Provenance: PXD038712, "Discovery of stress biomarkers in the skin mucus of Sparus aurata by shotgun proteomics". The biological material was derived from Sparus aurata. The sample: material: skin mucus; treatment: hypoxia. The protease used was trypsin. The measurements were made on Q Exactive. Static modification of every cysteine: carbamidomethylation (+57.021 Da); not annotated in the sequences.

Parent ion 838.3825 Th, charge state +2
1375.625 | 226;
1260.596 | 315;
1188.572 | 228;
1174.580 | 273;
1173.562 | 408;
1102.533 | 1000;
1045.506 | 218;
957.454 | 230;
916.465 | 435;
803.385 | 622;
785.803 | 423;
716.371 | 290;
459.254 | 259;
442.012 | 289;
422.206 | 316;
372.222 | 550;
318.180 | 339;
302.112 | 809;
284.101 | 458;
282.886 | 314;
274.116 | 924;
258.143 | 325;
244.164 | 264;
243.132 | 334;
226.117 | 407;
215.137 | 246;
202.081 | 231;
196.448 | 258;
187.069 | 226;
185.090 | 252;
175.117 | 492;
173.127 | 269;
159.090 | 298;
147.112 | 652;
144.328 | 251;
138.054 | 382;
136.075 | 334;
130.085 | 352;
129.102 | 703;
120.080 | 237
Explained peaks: 129.10 [y1-H2O], 130.09 [y1-NH3], 147.11 [y1], 159.09 [imm. W], 185.09 [int SP], 187.07 [int GE], 202.08 [int NS], 215.14 [int LT], 226.12 [int PQ], 243.13 [int EL], 258.14 [y2-NH3], 274.12 [a2], 284.10 [b2-H2O], 302.11 [b2], 372.22 [y3], 459.25 [y4], 803.39 [y7], 916.47 [y8], 1045.51 [y9], 1102.53 [y10], 1173.56 [y11], 1260.60 [y12]
Best match: DWNSAGELTENSPQK (confidence 0.99)
Modifications: none
Monoisotopic mass: 1674.7485 Da
Matched intensity: 65%
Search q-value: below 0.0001
From protein: FH2 domain containing 4 (fhdc4, A0A671V4W0)
Location: 525-539
Organism: Sparus aurata